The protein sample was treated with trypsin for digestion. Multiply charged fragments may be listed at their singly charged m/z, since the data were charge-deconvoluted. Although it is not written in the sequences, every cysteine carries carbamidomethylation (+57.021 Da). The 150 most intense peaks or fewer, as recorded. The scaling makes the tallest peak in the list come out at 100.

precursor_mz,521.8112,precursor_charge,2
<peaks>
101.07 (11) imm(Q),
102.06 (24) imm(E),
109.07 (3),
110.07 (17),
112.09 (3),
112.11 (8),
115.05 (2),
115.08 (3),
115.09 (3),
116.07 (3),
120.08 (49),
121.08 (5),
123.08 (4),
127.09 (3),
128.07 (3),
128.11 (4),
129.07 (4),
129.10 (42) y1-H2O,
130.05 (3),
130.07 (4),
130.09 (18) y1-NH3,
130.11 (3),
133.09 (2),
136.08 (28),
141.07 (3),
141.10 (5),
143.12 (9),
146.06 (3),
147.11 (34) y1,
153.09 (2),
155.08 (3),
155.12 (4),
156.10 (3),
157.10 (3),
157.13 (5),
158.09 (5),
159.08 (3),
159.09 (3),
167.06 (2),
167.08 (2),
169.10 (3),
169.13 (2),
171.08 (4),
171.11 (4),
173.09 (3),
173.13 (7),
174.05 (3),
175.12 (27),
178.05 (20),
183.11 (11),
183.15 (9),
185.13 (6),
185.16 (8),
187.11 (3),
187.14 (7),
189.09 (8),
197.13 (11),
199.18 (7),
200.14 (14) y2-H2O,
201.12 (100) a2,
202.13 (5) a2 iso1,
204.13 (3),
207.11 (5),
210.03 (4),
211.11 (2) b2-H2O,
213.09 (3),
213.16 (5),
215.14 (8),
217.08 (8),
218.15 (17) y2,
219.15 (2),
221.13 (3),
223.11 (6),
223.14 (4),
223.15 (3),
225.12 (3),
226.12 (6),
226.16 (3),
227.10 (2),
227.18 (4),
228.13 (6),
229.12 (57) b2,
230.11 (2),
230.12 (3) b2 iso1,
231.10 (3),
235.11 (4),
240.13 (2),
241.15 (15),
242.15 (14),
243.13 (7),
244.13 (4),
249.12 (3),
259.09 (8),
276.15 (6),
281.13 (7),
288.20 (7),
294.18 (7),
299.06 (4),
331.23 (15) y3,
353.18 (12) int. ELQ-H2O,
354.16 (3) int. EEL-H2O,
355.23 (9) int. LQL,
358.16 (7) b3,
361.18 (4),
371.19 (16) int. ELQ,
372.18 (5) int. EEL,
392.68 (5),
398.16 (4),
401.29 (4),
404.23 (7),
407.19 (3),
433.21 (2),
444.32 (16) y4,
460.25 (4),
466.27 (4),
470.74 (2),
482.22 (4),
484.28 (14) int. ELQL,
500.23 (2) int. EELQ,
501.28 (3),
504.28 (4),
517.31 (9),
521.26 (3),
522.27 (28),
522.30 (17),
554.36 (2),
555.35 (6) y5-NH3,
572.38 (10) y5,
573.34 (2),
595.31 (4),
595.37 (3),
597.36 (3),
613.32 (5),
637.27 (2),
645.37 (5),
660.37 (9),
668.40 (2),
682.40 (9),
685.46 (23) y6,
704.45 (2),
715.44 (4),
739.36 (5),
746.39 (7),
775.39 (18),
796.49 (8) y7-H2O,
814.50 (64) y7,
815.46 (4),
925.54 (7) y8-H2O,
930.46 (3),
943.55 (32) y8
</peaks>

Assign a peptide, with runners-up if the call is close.
VEELQLLAK
Assignment confidence: 0.99